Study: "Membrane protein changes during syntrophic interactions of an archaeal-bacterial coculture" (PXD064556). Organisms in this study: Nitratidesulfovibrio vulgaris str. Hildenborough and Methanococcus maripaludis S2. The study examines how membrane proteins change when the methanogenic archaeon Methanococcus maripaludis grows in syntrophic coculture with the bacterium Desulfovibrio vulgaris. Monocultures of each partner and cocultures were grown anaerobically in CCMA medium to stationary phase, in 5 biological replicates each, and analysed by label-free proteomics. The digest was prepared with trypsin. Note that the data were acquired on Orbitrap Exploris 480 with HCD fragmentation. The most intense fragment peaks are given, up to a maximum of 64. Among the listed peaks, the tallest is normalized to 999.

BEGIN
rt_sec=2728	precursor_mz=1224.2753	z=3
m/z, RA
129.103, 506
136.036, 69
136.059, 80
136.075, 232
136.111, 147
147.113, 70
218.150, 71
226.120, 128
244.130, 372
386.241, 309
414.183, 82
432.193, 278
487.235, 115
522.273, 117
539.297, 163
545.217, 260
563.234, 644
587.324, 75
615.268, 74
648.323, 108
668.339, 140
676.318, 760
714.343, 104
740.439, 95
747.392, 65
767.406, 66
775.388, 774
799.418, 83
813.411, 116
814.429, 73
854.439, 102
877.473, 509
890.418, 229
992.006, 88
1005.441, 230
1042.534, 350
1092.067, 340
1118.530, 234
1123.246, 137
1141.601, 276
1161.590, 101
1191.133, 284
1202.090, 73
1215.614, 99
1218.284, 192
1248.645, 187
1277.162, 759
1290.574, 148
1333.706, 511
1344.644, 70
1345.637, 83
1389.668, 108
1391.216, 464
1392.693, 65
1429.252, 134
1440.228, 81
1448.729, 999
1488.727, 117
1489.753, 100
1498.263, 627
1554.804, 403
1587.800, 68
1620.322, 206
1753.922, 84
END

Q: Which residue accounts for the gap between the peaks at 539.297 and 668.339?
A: Subtraction gives 129.042, which matches the residue mass of glutamate (E) (129.043).

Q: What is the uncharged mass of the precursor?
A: 3669.804 Da. Working: subtract the proton mass 1.00728 from the m/z, then multiply by 3.

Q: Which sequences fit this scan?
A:
  GMDKMLVDDLGDVVVTNDGVTILREMSVEH[+15.9949]PAAK	95%

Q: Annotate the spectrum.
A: 147.113 -> y1; 218.150 -> y2; 386.241 -> y4; 539.297 -> y5; 668.339 -> y6; 767.406 -> y7; 854.439 -> y8; 799.418 -> y14++; 1753.922 -> y16; 877.473 -> y16++; 992.006 -> y18++; 1042.534 -> y19++; 1092.067 -> y20++; 1141.601 -> y21++; 1191.133 -> y22++; 1248.645 -> y23++; 1277.162 -> y24++; 1333.706 -> y25++; 1391.216 -> y26++; 1448.729 -> y27++; 1498.263 -> y28++; 1554.804 -> y29++; 1620.322 -> y30++; 1123.246 -> y31+++; 1161.590 -> y32+++; 432.193 -> b4; 563.234 -> b5; 676.318 -> b6; 775.388 -> b7; 890.418 -> b8; 1005.441 -> b9; 1118.530 -> b10; 1290.574 -> b12; 1488.727 -> b14; 129.103 -> y1-H2O; 522.273 -> y5-NH3; 1440.228 -> y27-NH3++; 1489.753 -> y28-NH3++; 414.183 -> b4-H2O; 545.217 -> b5-H2O; 648.323 -> a6; 747.392 -> a7; 1218.284 -> prec-H2O+++; 244.130 -> internal DK